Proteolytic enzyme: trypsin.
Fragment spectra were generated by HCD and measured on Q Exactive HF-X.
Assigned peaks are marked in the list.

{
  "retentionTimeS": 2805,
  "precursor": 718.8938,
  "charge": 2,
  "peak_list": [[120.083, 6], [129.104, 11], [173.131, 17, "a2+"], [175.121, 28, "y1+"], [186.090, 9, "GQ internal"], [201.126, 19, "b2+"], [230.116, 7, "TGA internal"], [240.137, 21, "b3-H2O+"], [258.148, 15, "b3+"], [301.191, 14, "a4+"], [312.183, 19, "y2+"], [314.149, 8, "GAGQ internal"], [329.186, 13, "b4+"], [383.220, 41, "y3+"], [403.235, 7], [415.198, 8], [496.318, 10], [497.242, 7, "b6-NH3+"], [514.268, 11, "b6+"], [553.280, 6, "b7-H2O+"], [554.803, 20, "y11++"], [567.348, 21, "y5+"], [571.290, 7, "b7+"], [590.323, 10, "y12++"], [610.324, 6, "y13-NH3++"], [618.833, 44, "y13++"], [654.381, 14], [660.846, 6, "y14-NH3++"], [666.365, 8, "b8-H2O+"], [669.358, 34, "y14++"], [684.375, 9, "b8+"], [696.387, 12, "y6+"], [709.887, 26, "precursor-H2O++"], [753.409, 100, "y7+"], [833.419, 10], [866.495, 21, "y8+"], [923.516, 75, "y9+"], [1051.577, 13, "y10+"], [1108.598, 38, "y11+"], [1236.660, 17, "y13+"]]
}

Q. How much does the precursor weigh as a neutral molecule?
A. Take the m/z, subtract 1.00728, multiply what remains by 2, and you get 1435.773 Da.

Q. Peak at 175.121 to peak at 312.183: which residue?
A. It works out to 137.062, which fits histidine (H) (residue mass 137.059).

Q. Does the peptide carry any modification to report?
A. No, none.

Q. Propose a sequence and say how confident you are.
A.
1. VTGAGQGIGEAIAHR (confidence 99%)